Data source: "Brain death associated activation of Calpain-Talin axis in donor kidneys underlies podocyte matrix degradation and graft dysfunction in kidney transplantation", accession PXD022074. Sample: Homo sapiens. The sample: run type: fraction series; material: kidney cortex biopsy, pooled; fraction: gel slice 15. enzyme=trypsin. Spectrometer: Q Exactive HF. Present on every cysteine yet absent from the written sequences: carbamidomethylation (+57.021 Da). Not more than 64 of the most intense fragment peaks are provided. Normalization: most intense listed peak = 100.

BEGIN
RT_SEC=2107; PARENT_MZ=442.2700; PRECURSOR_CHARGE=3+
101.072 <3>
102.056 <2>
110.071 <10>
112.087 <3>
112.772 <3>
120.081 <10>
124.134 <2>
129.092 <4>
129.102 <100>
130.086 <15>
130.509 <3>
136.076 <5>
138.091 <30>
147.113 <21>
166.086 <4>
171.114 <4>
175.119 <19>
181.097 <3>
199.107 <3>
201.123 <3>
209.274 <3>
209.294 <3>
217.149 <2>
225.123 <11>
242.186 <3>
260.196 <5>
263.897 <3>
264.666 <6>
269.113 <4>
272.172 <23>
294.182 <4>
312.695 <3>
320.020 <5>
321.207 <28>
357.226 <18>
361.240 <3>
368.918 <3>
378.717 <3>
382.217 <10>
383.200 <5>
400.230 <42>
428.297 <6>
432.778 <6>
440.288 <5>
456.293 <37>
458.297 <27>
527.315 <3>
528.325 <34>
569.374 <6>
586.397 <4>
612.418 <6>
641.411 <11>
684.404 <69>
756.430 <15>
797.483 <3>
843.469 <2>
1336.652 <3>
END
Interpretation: RSLVLDLKQPR (good, 90%)
Modified residues: none | Error: -7.9 ppm | Bond coverage: 8 of 10 | Protein match: Alpha-methylacyl-CoA racemase (AMACR, Q9UHK6) | Neutral mass: 1323.788 Da
Ion assignments:
175.119	y1
272.172	y2
400.230	y3
528.325	y4
264.666	y4²⁺
641.411	y5
321.207	y5²⁺
756.430	y6
378.717	y6²⁺
357.226	b3
456.293	b4
569.374	b5
684.404	b6
797.483	b7
527.315	b9²⁺
382.217	y3-H2O
383.200	y3-NH3
312.695	y5-NH3²⁺
428.297	a4
201.123	internal SL
242.186	internal LK
101.072	immonium Q
112.087	immonium R-NH3